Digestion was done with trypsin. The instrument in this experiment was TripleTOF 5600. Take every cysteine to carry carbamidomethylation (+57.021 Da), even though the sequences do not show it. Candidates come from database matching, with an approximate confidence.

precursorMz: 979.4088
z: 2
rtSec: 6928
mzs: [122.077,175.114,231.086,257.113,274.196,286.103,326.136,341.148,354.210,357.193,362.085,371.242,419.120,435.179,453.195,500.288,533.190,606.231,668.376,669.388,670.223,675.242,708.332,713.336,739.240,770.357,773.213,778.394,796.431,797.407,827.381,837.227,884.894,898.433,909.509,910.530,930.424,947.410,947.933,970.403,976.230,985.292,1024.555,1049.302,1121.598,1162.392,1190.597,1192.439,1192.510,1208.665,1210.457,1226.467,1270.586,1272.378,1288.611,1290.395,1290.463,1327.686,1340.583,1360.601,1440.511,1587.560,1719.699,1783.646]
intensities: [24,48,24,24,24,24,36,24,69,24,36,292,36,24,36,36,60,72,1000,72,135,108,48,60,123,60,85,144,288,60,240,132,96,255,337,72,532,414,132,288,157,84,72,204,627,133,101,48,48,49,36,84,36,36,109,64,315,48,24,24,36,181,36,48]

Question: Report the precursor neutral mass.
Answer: Mass (neutral) 1956.803 Da, computed as (m/z − 1.00728) × 2.

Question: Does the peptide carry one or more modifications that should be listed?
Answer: Yes, the peptide has acetylation on the N-terminus, oxidation on M1 and phosphorylation on S8.

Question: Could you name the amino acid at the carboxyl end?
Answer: Arginine, symbol R.

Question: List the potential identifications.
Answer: {"[Acetyl]-M[Oxidation]DGGGGHS[Phospho]PDLQPAEPVR": "99%"}

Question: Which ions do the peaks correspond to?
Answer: [(354.210, "y3-NH3+"), (362.085, "GHS[Phospho] internal"), (371.242, "y3+"), (419.120, "b4+"), (500.288, "y4+"), (606.231, "b7-CH4SO+"), (668.376, "y6+"), (670.223, "b7+"), (713.336, "y12++"), (739.240, "b8-H3PO4+"), (770.357, "y14++"), (778.394, "y16-H3PO4++"), (796.431, "y7+"), (827.381, "y16++"), (837.227, "b8+"), (884.894, "y17++"), (909.509, "y8+"), (930.424, "precursor-H3PO4++"), (947.410, "precursor-CH4SO++"), (970.403, "precursor-H2O++"), (1024.555, "y9+"), (1049.302, "b10+"), (1121.598, "y10+"), (1162.392, "b11+"), (1190.597, "y11-H3PO4+"), (1270.586, "y11-H2O+"), (1288.611, "y11+"), (1290.463, "b12+"), (1327.686, "y12-H3PO4+"), (1440.511, "b14-H2O+"), (1587.560, "b15+"), (1719.699, "b17-CH4SO+")]

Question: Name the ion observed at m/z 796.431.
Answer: The identity of the m/z 796.431 peak is y7+: the last 7 residues (QPAEPVR), charge 1+.

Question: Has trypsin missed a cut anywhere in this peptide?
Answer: Missed cleavages: none.